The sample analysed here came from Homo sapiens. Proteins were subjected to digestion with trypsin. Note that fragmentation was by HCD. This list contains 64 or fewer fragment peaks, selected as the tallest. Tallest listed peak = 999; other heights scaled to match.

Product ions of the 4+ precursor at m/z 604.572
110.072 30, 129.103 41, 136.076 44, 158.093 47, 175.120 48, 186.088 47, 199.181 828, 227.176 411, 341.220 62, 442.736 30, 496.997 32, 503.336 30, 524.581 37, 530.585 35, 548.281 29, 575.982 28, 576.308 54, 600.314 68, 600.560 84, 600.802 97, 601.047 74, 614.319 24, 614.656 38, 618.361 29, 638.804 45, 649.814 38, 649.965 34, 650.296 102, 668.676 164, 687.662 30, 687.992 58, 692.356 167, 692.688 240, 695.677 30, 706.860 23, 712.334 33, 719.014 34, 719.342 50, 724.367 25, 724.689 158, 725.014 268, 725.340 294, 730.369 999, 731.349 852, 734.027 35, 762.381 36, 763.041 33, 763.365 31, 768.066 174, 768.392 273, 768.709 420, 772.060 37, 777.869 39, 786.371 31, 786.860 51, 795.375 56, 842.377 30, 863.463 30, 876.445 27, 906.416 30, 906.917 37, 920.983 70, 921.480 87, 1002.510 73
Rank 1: LLNAYDEHQTLLKEQ[Deamidated]DSLKR
Chance of being right: 0.90
Could also be: LLNAYDEHQ[Deamidated]TLLKEQDSLKR, 0.05
Too few site-determining ions to place the modification firmly.
Identified fragments, assuming the first: y1 at 175.120 | y4 at 503.336 | y5 at 618.361 | y7 at 876.445 | y14 2+ at 863.463 | y14 3+ at 575.982 | y15 2+ at 920.983 | y15 3+ at 614.319 | y16 2+ at 1002.510 | y16 3+ at 668.676 | y17 3+ at 692.356 | y18 3+ at 730.369 | y19 3+ at 768.066 | b2 at 227.176 | b3 at 341.220 | y1-NH3 at 158.093 | a2 at 199.181 | precursor-NH3 4+ at 600.314 | int(NA) at 186.088 | imm(H) at 110.072 | imm(Y) at 136.076 | precursor-NH3 4+ isotope at 600.560 | y15 3+ isotope at 614.656 | y17 3+ isotope at 692.688 | y15 2+ isotope at 921.480